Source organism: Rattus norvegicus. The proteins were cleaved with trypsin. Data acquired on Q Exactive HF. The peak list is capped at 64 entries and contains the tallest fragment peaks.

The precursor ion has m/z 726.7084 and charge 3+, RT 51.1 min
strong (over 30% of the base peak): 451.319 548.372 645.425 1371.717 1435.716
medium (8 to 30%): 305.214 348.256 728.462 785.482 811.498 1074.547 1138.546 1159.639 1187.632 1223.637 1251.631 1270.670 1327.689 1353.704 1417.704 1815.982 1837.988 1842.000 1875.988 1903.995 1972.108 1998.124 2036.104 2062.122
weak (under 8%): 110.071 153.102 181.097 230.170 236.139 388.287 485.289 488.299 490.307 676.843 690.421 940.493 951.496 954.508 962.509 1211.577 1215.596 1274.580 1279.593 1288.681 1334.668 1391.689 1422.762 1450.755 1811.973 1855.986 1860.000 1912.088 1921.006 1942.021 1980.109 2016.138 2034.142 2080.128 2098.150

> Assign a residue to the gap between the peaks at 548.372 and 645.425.
Observed 97.053, residue mass 97.053, matched to proline (P).

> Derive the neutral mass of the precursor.
2177.103 Da, found by subtracting 1.00728 from the m/z and multiplying the difference by 3.

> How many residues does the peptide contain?
Number of residues: 13.

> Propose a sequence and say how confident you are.
[TMTpro]-RQEM[Oxidation]ESGITT[Phospho]PPK[TMTpro] [0.98]

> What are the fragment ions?
* 305.214 = intact tag
* 451.319 = y1
* 548.372 = y2
* 645.425 = y3
* 676.843 = b9^2+
* 690.421 = a3
* 728.462 = y4-H3PO4
* 1074.547 = b7-CH4SO
* 1138.546 = b7
* 1187.632 = b8-CH4SO
* 1223.637 = a8
* 1251.631 = b8
* 1288.681 = b9-CH4SO
* 1334.668 = b9-H2O
* 1435.716 = b10-H3PO4